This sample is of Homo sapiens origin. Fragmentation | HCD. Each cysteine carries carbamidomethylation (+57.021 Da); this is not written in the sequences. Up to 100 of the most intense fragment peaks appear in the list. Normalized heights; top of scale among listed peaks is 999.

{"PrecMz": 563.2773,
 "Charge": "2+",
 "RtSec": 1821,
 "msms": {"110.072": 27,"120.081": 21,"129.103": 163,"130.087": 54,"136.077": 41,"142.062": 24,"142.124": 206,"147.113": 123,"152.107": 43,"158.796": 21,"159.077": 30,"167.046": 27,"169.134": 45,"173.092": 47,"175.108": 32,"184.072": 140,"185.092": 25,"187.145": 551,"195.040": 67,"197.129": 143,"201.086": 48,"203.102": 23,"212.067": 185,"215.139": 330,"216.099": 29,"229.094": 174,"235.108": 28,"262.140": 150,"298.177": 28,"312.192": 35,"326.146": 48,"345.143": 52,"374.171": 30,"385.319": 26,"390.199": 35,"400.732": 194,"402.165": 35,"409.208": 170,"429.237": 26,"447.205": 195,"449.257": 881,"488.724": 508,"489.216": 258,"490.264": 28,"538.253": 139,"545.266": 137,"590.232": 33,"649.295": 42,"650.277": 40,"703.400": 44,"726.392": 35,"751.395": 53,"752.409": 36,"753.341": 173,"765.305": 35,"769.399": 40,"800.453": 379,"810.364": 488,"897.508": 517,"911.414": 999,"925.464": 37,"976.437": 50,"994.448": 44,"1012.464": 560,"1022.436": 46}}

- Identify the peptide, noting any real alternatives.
  ITTGSQEFDK
Probability: 99%

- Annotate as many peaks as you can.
  y8 = 911.414, y9 = 1012.464, a2 = 187.145, y7 = 810.364, b2 = 215.139, y8-H2O++ = 447.205, y6 = 753.341, y3 = 409.208, y1-H2O = 129.103, y2 = 262.140, b2-H2O = 197.129, y4 = 538.253, y1 = 147.113, y1-NH3 = 130.087, internal SQE = 345.143, y9-H2O = 994.448, internal GSQE = 402.165, internal TT-CO = 175.108, internal TGSQ = 374.171, internal TG = 159.077, internal SQ = 216.099, b3-H2O = 298.177, internal TT-H2O = 185.092, internal TT = 203.102, imm. F = 120.081

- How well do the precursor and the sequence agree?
  Since the calculated m/z is 563.2748, the error works out to +4.5 ppm.

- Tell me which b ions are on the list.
  b2.